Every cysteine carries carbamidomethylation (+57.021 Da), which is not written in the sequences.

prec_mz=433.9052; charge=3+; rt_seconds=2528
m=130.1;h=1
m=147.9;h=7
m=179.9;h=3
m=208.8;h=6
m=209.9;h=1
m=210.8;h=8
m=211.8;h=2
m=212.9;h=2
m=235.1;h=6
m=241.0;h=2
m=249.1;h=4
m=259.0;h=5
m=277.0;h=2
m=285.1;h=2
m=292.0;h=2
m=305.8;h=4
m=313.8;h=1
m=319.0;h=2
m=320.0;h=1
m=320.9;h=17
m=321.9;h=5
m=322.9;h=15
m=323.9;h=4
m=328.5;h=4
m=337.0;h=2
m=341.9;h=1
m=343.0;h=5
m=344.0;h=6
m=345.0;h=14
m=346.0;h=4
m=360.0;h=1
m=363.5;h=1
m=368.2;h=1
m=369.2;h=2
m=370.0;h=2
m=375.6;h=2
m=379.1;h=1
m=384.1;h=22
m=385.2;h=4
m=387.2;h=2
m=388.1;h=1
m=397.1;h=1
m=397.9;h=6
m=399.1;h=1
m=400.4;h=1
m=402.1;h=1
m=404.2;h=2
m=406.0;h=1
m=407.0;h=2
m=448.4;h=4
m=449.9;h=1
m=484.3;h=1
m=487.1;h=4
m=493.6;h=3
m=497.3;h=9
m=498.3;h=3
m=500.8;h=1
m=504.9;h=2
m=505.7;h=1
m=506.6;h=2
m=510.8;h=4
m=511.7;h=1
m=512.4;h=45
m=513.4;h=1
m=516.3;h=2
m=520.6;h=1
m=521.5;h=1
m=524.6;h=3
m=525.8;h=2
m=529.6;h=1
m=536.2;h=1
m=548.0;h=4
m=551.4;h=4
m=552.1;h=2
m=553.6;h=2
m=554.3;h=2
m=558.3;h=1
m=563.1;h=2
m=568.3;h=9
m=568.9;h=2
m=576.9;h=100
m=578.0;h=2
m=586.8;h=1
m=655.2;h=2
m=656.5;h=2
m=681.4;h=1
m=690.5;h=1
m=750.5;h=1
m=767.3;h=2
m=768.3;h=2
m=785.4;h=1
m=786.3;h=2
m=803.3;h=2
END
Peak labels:
147.9  y1
259.0  y2-H2O
277.0  y2
305.8  b5(2+)
384.1  b3
385.2  b3 iso1
448.4  b7(2+)
497.3  b4
498.3  b4 iso1
512.4  b8(2+)
568.3  b9-NH3(2+) or b9-H2O(2+)
576.9  b9(2+)
803.3  y6
Best candidate: RQVILREQEE (0.99)
Mods: none | Intensity explained: 50% | Bond coverage: 6 of 9 | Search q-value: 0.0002 | Observed mass: 1298.694 Da

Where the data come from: Sample source (organism): Schizosaccharomyces pombe OY26. Recorded for this sample: strain: oy26; material: whole cell lysate; extract: in-gel digest with GluC. Digestion of the proteins employed Glu-C. Run on LTQ Orbitrap Elite, fragmented with CID. Fragment tolerance: 0.5 m/z.